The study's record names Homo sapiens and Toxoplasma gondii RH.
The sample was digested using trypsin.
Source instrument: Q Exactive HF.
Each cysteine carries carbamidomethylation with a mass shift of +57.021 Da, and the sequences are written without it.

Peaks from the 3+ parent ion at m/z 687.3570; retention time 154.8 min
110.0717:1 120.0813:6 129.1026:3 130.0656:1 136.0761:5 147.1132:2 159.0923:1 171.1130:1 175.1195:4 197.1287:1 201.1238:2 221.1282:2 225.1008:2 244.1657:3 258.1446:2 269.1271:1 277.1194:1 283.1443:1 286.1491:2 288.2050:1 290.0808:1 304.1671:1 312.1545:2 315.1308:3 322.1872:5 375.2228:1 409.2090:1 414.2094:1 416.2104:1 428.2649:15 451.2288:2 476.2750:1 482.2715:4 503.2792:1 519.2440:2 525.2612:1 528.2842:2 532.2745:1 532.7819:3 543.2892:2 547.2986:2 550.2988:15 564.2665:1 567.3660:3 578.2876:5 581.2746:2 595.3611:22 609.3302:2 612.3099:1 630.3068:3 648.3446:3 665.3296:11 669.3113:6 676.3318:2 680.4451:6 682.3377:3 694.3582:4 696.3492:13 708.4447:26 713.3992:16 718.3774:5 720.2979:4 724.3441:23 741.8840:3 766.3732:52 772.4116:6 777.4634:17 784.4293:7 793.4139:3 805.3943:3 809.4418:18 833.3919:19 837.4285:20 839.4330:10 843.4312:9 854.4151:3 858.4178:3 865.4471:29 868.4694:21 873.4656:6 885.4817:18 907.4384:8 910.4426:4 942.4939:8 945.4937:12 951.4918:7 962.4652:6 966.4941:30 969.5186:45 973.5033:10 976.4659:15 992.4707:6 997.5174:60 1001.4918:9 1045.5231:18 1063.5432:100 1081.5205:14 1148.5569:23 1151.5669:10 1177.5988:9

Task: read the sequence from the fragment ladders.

The neutral mass calculated from the precursor m/z 687.3570 and charge 3+ is 2059.049 Da.

y series, reading in from the C-terminus, initial value water plus a proton (19.018):
y1 175.1195: +156.1017 = R
y2 322.1872: +147.0677 = F
y3 451.2288: +129.0416 = E
y4 550.2988: +99.0700 = V
y5 665.3296: +115.0308 = D
y6 766.3732: +101.0436 = T
y7 865.4471: +99.0739 = V
y8 966.4941: +101.0470 = T
y9 1063.5432: +97.0491 = P
From the last y ion to the whole peptide (MH+): 996.51 = a gap (residues unknown)

b ladder as read from the N-terminus, with a proton (1.007) as the base:
b2 286.1491: +285.1418 = a gap (could be E + R, or V + W, in either order)
b4 482.2715: +196.1224 = a gap (could be P + V, in either order)
b5 595.3611: +113.0896 = L/I
b6 708.4447: +113.0836 = L/I
b7 868.4694: +160.0247 = C(+57.02)
b8 997.5174: +129.0480 = E

That gives <gap 285.1418><gap 196.1224>LLCEPTVTDVEFR; these steps do not settle the rest. Each L may be isoleucine.

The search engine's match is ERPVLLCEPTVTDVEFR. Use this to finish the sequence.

285.1418: ER, 285.144 by calculation
196.1224: PV, 196.121 by calculation
Its calculated mass is 2059.041 Da, and the precursor gives 2059.049.

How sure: 99%
Fragment annotation: y1 +R = 175.1195 | y2 +F = 322.1872 | y3 +E = 451.2288 | y4 +V = 550.2988 | y5 +D = 665.3296 | y6 +T = 766.3732 | y7 +V = 865.4471 | y8 +T = 966.4941 | y9 +P = 1063.5432 | y9^2 = 532.2745 | y14^2 = 839.4330 | b2 +ER = 286.1491 | b4 +PV = 482.2715 | b5 +L = 595.3611 | b6 +L = 708.4447 | b7 +C = 868.4694 | b8 +E = 997.5174 | y9-18 = 1045.5231 | y12-18^2 = 724.3441 | b2-17 = 269.1271 | b10-18 = 1177.5988 | a5 = 567.3660 | a6 = 680.4451 | a8 = 969.5186 | internal PV = 197.1287 | internal TV = 201.1238 | internal EF = 277.1194 | internal CE = 290.0808 | imm(F) = 120.0813
Likely co-fragmented peptide: KACGDSTLTQITAGLDPVGR [z=3] - y4 = 428.2649 | y5 = 543.2892 | y7 = 713.3992 | b7 = 720.2979 | y8 = 784.4293 | y9 = 885.4817